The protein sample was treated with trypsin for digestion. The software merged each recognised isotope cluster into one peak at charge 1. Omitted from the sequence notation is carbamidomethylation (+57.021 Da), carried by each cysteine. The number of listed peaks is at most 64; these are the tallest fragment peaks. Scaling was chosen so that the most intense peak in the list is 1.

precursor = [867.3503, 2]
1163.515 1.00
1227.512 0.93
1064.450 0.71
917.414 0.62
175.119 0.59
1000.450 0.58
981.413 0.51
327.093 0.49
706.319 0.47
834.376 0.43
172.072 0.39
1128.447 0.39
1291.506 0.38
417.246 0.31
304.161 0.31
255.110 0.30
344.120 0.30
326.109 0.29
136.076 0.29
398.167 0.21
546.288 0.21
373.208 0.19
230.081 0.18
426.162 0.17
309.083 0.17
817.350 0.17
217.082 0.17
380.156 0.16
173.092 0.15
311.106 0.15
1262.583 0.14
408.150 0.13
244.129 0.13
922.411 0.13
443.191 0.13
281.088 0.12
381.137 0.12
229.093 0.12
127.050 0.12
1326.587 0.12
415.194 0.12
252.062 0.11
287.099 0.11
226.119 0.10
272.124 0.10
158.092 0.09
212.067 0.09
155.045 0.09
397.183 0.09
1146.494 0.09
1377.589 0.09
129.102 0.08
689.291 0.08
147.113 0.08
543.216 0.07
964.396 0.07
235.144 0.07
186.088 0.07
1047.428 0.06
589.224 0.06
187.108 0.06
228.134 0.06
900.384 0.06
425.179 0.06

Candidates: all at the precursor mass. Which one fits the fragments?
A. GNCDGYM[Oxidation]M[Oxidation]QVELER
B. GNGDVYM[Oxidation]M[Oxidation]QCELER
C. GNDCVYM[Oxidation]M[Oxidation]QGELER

B, sequence GNGDVYM[Oxidation]M[Oxidation]QCELER.

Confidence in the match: almost certain
Annotated peaks:
136.076 → imm Y
155.045 → b2-NH3
158.092 → y1-NH3
172.072 → b2
175.119 → y1
212.067 → b3-NH3
229.093 → b3
272.124 → int(GDV)
287.099 → int(NGD)
304.161 → y2
311.106 → int(YM[Oxidation])
326.109 → b4-H2O
327.093 → b4-NH3
344.120 → b4
415.194 → a5
417.246 → y3
425.179 → b5-H2O
426.162 → b5-NH3
443.191 → b5
546.288 → y4
589.224 → b6-NH3
689.291 → y5-NH3
706.319 → y5
817.350 → y6-NH3
834.376 → y6
917.414 → y7-CH4SO
981.413 → y7
1064.450 → y8-CH4SO
1128.447 → y8
1227.512 → y9-CH4SO
1291.506 → y9
1326.587 → y10-CH4SO